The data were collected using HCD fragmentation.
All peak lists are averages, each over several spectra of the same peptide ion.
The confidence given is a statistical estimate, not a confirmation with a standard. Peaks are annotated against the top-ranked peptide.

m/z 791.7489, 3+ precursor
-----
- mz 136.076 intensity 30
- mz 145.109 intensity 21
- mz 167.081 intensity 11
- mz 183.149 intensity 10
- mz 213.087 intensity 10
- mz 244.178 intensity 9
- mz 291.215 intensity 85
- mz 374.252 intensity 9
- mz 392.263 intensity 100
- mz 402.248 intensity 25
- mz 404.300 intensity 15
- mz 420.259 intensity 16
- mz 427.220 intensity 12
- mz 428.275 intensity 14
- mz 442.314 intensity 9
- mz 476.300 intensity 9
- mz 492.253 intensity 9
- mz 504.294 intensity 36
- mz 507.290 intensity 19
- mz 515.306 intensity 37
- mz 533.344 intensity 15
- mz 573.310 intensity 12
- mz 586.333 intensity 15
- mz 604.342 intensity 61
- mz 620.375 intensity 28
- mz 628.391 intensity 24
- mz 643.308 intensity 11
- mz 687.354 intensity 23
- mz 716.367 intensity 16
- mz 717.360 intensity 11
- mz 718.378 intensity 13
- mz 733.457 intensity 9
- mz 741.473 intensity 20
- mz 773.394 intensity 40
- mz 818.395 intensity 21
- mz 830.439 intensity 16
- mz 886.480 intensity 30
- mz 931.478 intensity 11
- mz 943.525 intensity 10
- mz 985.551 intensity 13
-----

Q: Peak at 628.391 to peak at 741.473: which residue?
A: The interval measures 113.082 and matches leucine or isoleucine (L/I), residue mass 113.084.

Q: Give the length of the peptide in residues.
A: The peptide has 18 residues.

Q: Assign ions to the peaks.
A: 291.215 [y1+]; 428.275 [y2+]; 515.306 [y3+]; 628.391 [y4+]; 741.473 [y5+]; 573.310 [b4+]; 687.354 [b5+]; 818.395 [b6+]; 931.478 [b7+]; 145.109 [intact tag]

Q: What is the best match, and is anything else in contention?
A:
1. (+144.10)-SNLNNMLTEEENVLISHK(+144.10) - confident, 99%